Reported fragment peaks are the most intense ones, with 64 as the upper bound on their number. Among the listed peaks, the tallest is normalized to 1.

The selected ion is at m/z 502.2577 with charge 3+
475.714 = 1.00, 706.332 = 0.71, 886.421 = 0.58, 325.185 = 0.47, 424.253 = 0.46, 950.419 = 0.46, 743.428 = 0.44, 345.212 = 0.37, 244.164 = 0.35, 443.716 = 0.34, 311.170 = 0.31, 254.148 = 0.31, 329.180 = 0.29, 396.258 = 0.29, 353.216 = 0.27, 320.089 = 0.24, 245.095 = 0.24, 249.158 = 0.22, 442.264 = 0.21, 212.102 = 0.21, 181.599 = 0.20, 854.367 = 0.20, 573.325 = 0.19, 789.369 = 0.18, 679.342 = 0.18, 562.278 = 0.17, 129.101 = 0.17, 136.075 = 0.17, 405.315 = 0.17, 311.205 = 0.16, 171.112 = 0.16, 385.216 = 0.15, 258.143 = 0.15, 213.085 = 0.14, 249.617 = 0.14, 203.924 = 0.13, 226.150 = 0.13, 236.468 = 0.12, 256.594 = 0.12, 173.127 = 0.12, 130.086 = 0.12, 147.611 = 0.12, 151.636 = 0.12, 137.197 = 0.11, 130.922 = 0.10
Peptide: LGATVIPM[Oxidation]SGGQTEK
Conf.: 90%
Modified residues: oxidation on M8
Matched intensity: 48%
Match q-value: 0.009
Precursor neutral mass: 1503.751 Da
Stretches of unproven order: L1-G2, A3-V5, P7-M8, S9-G10, G11-K15
Identified fragments:
129.10  y1-H2O+
130.09  y1-NH3+
171.11  b2+
258.14  y2-H2O+
325.19  b4-H2O+
329.18  internal GATV
424.25  b5-H2O+
442.26  b5+
443.72  y9-CH4SO++
475.71  y9++
562.28  y5+
706.33  y7+
789.37  y8-CH4SO+
886.42  y9-CH4SO+
950.42  y9+

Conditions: The digest was prepared with trypsin. Recorded with HCD fragmentation (instrument: Orbitrap Fusion Lumos).